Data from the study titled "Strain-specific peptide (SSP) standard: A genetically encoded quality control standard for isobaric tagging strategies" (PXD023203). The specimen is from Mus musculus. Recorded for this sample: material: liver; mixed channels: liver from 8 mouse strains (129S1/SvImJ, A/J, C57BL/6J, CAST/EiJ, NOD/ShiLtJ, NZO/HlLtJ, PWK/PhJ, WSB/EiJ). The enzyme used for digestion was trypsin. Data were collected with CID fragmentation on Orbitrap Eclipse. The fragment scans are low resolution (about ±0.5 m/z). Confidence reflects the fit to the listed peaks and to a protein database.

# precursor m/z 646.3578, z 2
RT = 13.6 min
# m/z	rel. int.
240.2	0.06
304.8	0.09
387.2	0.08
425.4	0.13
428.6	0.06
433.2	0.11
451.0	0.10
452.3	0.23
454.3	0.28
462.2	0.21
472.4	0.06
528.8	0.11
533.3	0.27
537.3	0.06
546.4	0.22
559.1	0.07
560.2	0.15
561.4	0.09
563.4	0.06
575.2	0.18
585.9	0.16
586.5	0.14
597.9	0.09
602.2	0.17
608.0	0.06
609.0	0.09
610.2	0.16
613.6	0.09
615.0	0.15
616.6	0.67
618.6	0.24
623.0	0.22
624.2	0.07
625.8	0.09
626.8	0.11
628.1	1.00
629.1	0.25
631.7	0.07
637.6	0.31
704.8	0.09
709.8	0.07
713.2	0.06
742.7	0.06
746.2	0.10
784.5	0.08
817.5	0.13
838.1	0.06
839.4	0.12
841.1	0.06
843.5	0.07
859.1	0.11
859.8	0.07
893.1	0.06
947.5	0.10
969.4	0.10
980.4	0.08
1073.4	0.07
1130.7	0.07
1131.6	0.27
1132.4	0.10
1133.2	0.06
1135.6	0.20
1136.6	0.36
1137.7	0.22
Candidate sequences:
* [TMTpro]-QLYEAAHR (probable, 90%)
PTMs: a TMTpro tag on the N-terminus; Elemental formula: C51[13C]7H91N15[15N]2O16; Monoisotopic mass: 1290.7005 Da; Matched intensity: 12%; Bond coverage: 4 of 7; From protein: Malonyl-CoA-acyl carrier protein transacylase, mitochondrial (Mcat, Q8R3F5); Location: 87-94; Taxon: Mus musculus; Measured neutral mass: 1290.701 Da; Stretches of unproven order: Y3-E4, H7-R8
Assigned peaks: 454.3: y4; 746.2: y6; 433.2: b1; 546.4: b2; 980.4: b6; 637.6: parent-H2O^2